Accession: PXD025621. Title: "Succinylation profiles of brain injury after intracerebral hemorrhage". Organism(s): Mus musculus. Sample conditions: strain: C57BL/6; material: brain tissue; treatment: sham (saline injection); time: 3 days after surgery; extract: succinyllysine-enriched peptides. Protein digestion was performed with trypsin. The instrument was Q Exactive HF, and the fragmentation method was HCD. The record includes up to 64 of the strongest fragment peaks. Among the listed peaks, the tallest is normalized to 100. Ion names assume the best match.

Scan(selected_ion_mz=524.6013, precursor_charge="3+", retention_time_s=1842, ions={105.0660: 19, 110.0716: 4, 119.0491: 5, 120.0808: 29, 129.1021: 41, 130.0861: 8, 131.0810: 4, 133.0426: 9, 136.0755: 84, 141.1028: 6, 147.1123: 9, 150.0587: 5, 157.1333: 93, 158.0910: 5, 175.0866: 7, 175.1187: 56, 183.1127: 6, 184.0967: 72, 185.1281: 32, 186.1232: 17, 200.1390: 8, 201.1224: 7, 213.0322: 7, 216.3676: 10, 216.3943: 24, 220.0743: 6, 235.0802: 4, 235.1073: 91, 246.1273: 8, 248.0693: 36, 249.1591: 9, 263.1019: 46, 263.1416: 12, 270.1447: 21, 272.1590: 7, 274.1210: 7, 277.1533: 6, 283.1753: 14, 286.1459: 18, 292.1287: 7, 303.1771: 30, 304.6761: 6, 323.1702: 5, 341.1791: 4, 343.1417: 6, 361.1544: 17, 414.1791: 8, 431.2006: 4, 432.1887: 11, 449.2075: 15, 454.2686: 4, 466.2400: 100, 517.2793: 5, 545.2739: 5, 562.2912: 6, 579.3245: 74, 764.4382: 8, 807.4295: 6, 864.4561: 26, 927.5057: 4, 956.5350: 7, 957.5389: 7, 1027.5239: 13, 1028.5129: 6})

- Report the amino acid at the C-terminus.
  It is arginine (R).

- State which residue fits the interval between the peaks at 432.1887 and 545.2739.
  The interval measures 113.0852 and matches leucine or isoleucine (L/I), residue mass 113.0841.

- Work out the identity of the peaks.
  466.2400 y(3) | 157.1333 a(2) | 136.0755 imm(Y) | 579.3245 y(4) | 175.1187 y(1) | 248.0693 internal-SC[Carbamidomethyl] | 185.1281 b(2) | 303.1771 y(2) | 864.4561 y(6) | 361.1544 internal-LSC[Carbamidomethyl] | 1027.5239 y(7) | 432.1887 b(4) | 133.0426 imm(C(cam)) | 249.1591 internal-LY-CO | 246.1273 internal-C[Carbamidomethyl]L-CO | 414.1791 b(4)-H2O | 272.1590 b(3) | 274.1210 internal-C[Carbamidomethyl]L | 292.1287 internal-YQ | 201.1224 internal-LS | 807.4295 y(5) | 220.0743 internal-SC[Carbamidomethyl]-CO | 183.1127 internal-LS-H2O | 343.1417 internal-LSC[Carbamidomethyl]-H2O | 277.1533 internal-LY | 517.2793 a(5) | 545.2739 b(5) | 158.0910 y(1)-NH3

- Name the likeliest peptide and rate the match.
  ALSC[Carbamidomethyl]LYGK[Succinyl]IYQR
Estimated confidence: 99%
Not ruled out: -

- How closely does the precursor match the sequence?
  theoretical_mz=524.6011; error=+0.4 ppm.

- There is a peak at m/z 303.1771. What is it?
  m/z: 303.1771 | Ion: y(2) | Description: the last 2 residues (QR), charge 1+